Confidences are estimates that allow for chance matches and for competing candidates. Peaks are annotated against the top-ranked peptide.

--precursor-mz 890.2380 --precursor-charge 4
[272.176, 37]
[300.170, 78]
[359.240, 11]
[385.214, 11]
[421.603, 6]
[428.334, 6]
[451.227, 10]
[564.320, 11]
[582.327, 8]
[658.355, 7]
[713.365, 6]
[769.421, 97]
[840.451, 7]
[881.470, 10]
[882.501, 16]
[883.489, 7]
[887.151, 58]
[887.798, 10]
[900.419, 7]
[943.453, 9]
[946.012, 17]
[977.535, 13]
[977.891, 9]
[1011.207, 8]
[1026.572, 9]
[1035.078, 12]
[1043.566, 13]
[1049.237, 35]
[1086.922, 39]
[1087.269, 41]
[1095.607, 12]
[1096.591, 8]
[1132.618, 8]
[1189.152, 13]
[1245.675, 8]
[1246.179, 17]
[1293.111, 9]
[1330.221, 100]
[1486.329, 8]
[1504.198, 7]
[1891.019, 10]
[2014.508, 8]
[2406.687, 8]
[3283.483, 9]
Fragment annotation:
- y3 +IAR, 359.240
- y7, 769.421
- y7 2+, 385.214
- y8 +I, 882.501
- y10 +NV, 1095.607
- y16 3+, 582.327
- y19 2+ +ARP, 1035.078
- y23 2+, 1246.179
- y25 2+ +PA, 1330.221
- y25 3+, 887.151
- y28 3+ +ASI, 977.535
- y29 3+ +T, 1011.207
- y31 3+ +GG, 1049.237
- y32 3+ +L, 1086.922
- b2 +IW, 300.170
- y19-NH3 2+, 1026.572
- a2, 272.176
Proposed peptide: IWLGGTASIPALGHDARPSTGKYINVIPPTDIAR
Assignment confidence: fairly high
Modifications: none | Molecular formula: C161H257N45O46 | Calculated mass: 3556.9154 Da | Precursor mass error: +2.1 ppm | Explained intensity: 67% | Backbone bonds with an ion: 12 of 33 | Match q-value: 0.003 | Species: Trypanosoma cruzi | Observed mass: 3556.923 Da | Order not shown by the fragments: I1-W2, A7-I9, P10-A11, L12-D15, A16-P18, S19-I24, N25-V26, P28-D31, I32-R34

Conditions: The study's record names Leishmania tarentolae and Trypanosoma cruzi cruzi. Proteolysis: trypsin. The peptides were measured on Q Exactive.